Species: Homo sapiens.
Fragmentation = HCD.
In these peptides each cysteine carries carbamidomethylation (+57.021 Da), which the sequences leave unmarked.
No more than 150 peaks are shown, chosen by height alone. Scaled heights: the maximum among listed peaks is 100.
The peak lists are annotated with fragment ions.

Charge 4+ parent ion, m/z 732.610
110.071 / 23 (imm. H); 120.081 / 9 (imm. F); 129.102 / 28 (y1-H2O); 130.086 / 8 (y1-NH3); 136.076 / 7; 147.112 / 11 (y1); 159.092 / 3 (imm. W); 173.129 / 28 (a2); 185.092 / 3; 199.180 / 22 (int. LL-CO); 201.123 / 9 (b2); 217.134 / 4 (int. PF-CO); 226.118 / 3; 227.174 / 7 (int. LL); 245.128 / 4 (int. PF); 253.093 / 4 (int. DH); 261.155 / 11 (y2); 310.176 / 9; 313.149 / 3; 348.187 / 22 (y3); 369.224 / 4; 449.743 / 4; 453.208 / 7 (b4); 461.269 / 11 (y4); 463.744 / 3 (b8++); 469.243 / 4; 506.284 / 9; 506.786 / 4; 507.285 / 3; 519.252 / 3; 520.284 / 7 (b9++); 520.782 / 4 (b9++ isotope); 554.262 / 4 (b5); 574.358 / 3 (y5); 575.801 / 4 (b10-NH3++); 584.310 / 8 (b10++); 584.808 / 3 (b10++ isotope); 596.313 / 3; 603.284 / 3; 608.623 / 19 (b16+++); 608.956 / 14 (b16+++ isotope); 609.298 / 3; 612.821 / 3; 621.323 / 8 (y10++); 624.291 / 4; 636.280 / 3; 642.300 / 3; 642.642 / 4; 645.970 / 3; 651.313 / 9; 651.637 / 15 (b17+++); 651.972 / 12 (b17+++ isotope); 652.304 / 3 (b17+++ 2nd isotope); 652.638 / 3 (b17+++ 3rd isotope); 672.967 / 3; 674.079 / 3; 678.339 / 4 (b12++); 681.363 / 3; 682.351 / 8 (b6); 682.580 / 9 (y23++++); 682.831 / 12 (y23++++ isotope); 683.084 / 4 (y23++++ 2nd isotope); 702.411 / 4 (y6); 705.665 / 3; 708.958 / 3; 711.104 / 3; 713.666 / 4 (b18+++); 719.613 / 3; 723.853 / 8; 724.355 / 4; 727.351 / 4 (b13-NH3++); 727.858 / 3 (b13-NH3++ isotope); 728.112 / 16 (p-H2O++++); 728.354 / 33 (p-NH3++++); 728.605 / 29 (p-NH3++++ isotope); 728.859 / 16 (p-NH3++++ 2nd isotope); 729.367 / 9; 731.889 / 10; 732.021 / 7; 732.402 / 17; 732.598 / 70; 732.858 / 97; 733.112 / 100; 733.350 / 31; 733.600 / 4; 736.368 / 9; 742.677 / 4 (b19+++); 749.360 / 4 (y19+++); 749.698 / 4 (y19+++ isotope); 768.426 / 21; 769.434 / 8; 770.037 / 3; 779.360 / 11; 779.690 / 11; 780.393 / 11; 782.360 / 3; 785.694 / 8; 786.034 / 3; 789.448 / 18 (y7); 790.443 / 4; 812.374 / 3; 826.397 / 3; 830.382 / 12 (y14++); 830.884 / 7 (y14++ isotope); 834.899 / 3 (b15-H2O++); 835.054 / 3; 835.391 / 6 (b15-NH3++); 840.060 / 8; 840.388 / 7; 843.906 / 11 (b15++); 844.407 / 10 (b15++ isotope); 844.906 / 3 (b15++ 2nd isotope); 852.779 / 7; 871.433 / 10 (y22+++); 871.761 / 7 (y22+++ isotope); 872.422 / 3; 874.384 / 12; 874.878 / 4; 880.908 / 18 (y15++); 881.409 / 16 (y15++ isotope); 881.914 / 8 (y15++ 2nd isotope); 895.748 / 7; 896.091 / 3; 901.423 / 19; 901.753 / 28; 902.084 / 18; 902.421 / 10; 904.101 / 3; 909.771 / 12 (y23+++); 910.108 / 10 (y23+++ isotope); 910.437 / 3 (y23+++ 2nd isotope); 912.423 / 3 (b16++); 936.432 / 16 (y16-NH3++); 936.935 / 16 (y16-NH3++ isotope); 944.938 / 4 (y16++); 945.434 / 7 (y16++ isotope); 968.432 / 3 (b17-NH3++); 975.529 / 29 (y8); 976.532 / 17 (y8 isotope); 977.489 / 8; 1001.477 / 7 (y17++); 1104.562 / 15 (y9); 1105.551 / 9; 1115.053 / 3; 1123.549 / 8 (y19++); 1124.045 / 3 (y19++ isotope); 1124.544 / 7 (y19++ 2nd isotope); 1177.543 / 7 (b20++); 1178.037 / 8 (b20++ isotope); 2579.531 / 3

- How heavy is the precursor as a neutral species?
  Take the m/z, subtract 1.00728, multiply what remains by 4, and you get 2926.411 Da.

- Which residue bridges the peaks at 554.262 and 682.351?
  The separation is 128.089, consistent with lysine (K) at residue mass 128.095.

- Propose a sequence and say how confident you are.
  SLDHTKPFLQTSDSQ(deam)HEWSQLLSNK [secure]